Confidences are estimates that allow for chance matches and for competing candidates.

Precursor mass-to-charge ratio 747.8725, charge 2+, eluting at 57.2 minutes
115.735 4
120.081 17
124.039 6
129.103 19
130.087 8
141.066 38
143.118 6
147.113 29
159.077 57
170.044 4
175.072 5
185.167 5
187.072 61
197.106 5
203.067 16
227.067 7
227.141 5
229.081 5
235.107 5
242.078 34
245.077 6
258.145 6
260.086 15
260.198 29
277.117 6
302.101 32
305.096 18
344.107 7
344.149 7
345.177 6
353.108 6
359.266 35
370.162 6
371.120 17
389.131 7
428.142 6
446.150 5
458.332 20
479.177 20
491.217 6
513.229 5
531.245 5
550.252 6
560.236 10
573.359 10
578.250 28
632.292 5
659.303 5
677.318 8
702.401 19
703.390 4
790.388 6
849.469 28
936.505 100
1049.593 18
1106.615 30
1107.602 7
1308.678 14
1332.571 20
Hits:
1) GEDSGLSFEDVVLK [0.99]
Elemental formula: C65H103N15O25; Mass error: +3.7 ppm; Bond coverage: 12 of 13; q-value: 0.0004; Protein match: Threonine synthase (SMACR_08873, A0A8S8ZFR0); Location: 28-41; Order not fixed by the main ion series: G1-E2
Annotated peaks: 936.505 y8+, 187.072 b2+, 159.077 a2+, 359.266 y3+, 242.078 int(DSG-H2O), 302.101 b3+, 1106.615 y10+, 260.198 y2+, 147.113 y1+, 849.469 y7+, 458.332 y4+, 479.177 int(SFED), 129.103 y1-H2O+, 702.401 y6+, 1049.593 y9+, 120.081 immonium F, 371.120 b4-H2O+, 203.067 int(DS), 260.086 int(DSG), 1308.678 y12+, 573.359 y5+, 130.087 y1-NH3+, 344.149 int(EDV), 389.131 b4+, 227.067 int(ED-H2O), 245.077 int(ED), 428.142 b5-H2O+, 491.217 int(FEDV), 345.177 int(SGLS), 277.117 int(FE), 258.145 int(SGL), 235.107 int(SF), 446.150 b5+, 175.072 int(DS-CO)

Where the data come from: The sample is from Sordaria macrospora. The study compares the proteomes of wild-type Sordaria macrospora sexual spores (ascospores) and vegetative mycelium to understand spore stress resistance. Three biological replicates per stage were analysed by label-free quantitative LC-MS after gel fractionation of each sample. The digesting enzyme was trypsin. The spectra come from Q Exactive HF, and fragmentation was by HCD.